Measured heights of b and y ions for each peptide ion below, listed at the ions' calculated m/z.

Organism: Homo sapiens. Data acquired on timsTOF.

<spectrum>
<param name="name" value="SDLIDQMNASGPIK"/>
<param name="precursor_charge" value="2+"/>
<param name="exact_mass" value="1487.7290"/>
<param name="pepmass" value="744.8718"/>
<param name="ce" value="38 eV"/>
<mass>316.150 357.250 414.271 429.234 501.303 544.261 572.340 672.320 686.383 817.424 917.403 945.482 988.440 1060.509 1075.472 1173.593 1286.677 1342.631</mass>
<rel_int>100 14 15 19 36 18 6 16 40 23 5 30 28 38 15 21 10 11</rel_int>
<ann>"b3" "y3" "y4" "b4" "y5" "b5" "y6" "b6" "y7" "y8" "b8" "y9" "b9" "y10" "b10" "y11" "y12" "b13"</ann>
</spectrum>

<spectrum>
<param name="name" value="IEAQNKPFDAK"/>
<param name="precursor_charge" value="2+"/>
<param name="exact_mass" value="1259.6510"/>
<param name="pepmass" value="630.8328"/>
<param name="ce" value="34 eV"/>
<mass>218.150 243.134 480.245 577.298 684.367 705.393 819.436 947.495 1018.532 1043.516 1114.553 1147.574</mass>
<rel_int>72 6 30 100 41 24 50 38 25 29 25 63</rel_int>
<ann>"y2" "b2" "y4" "y5" "b6" "y6" "y7" "y8" "y9" "b9" "b10" "y10"</ann>
</spectrum>

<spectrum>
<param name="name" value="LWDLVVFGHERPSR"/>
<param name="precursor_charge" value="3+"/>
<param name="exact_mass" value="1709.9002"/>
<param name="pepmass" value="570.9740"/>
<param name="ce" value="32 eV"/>
<mass>359.204 415.198 493.252 515.305 528.282 542.786 592.320 627.350 648.862 706.376 726.419 799.415 985.496 1067.567</mass>
<rel_int>33 100 50 54 98 84 67 22 73 67 51 51 40 27</rel_int>
<ann>"y3" "b3" "y8^2" "y4" "b4" "y9^2" "y10^2" "b5" "y11^2" "y12^2" "b6" "y13^2" "y8" "b9"</ann>
</spectrum>

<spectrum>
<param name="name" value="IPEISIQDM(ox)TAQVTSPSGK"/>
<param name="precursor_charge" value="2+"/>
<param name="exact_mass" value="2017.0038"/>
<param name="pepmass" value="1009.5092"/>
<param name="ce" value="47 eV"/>
<mass>340.187 388.219 475.251 540.303 653.387 675.367 874.463 1144.555</mass>
<rel_int>44 39 100 20 39 80 64 25</rel_int>
<ann>"b3" "y4" "y5" "b5" "b6" "y7" "y9" "b10"</ann>
</spectrum>

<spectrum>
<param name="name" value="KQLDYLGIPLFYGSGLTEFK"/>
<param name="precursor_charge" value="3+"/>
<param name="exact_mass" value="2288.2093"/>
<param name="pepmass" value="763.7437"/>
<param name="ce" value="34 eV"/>
<mass>294.181 370.245 514.792 571.334 637.356 648.335 679.853 818.441 838.430 931.525 1001.494 1072.059 1148.562</mass>
<rel_int>36 24 62 64 36 36 56 36 36 100 27 45 42</rel_int>
<ann>"y2" "b3" "b9^2" "b10^2" "y5" "b5" "y12^2" "b7" "y8" "b8" "y9" "b19^2" "y10"</ann>
</spectrum>

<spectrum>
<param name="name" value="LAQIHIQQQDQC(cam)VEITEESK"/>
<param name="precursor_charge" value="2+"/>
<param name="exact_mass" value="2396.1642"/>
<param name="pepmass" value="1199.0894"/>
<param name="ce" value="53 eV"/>
<mass>563.330 593.278 676.414 706.362 804.473 835.404 932.531 1222.562 1303.675</mass>
<rel_int>73 75 96 100 75 68 78 56 89</rel_int>
<ann>"b5" "y5" "b6" "y6" "b7" "y7" "b8" "y10" "b11"</ann>
</spectrum>

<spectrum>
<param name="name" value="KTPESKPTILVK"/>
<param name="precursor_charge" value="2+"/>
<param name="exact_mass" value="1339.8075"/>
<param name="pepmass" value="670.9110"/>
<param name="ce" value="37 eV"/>
<mass>573.397 670.450 671.372 768.425 798.545 869.473 885.577 982.557 1014.619 1095.641 1111.672 1212.720</mass>
<rel_int>25 65 47 31 94 100 99 21 28 23 9 56</rel_int>
<ann>"y5" "y6" "b6" "b7" "y7" "b8" "y8" "b9" "y9" "b10" "y10" "y11"</ann>
</spectrum>

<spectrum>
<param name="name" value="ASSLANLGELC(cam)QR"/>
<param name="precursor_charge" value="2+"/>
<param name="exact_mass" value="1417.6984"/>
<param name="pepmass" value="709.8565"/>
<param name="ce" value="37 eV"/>
<mass>303.178 359.193 463.208 544.273 576.292 657.357 705.335 762.356 843.421 875.440 989.483 1060.520 1173.604 1260.636</mass>
<rel_int>25 43 9 48 88 53 60 100 74 18 41 41 53 42</rel_int>
<ann>"y2" "b4" "y3" "b6" "y4" "b7" "y5" "y6" "b9" "y7" "y8" "y9" "y10" "y11"</ann>
</spectrum>

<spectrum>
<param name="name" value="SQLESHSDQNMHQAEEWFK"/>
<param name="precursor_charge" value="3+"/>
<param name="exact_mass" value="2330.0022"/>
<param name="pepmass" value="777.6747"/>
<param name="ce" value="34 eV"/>
<mass>294.181 480.261 537.754 563.742 609.303 629.262 682.315 697.791 724.325 738.346 761.821 769.348 809.383 825.354 884.374 893.884 926.382 937.400 937.441 1001.921 1058.463 1074.500 1092.956 1126.476 1205.541</mass>
<rel_int>27 48 64 72 33 56 40 48 57 48 54 58 6 20 26 35 100 60 44 55 31 12 68 27 23</rel_int>
<ann>"y2" "y3" "y8^2" "b10^2" "y4" "b11^2" "b6" "b12^2" "y11^2" "y5" "b13^2" "b7" "y6" "y13^2" "b8" "y14^2" "b16^2" "y15^2" "y7" "y16^2" "y17^2" "y8" "b18^2" "b10" "y9"</ann>
</spectrum>

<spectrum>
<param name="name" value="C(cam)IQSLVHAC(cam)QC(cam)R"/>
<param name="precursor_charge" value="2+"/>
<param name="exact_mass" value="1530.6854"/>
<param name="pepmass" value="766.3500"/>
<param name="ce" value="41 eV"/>
<mass>274.122 402.181 463.208 489.213 602.297 623.239 694.276 701.365 831.335 838.424 909.461 930.403 1043.487 1069.492 1130.519 1258.578</mass>
<rel_int>82 100 26 64 32 50 42 34 47 32 46 87 55 21 30 24</rel_int>
<ann>"b2" "b3" "y3" "b4" "b5" "y4" "y5" "b6" "y6" "b7" "b8" "y7" "y8" "b9" "y9" "y10"</ann>
</spectrum>

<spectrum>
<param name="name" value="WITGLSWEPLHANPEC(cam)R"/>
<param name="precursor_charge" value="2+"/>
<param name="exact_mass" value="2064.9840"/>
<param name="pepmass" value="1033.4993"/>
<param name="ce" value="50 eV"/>
<mass>300.171 335.150 401.218 458.240 561.245 658.356 675.288 746.325 844.435 883.384 973.478 996.468 1093.521 1183.615 1222.563 1320.674 1408.643 1495.675</mass>
<rel_int>66 79 98 100 39 74 49 71 54 73 57 20 27 88 67 18 49 41</rel_int>
<ann>"b2" "y2" "b3" "b4" "y4" "b6" "y5" "y6" "b7" "y7" "b8" "y8" "y9" "b10" "y10" "b11" "y11" "y12"</ann>
</spectrum>

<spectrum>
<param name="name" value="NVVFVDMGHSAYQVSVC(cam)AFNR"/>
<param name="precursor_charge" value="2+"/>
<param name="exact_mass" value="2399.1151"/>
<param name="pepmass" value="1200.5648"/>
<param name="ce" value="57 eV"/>
<mass>289.162 313.187 436.230 460.255 559.324 667.298 766.366 805.391 853.398 952.467 999.472 1086.504 1243.589 1401.658 1595.738</mass>
<rel_int>86 100 47 59 52 100 82 92 11 55 66 27 73 10 20</rel_int>
<ann>"y2" "b3" "y3" "b4" "b5" "y5" "y6" "b7" "y7" "y8" "b9" "b10" "y10" "y12" "y14"</ann>
</spectrum>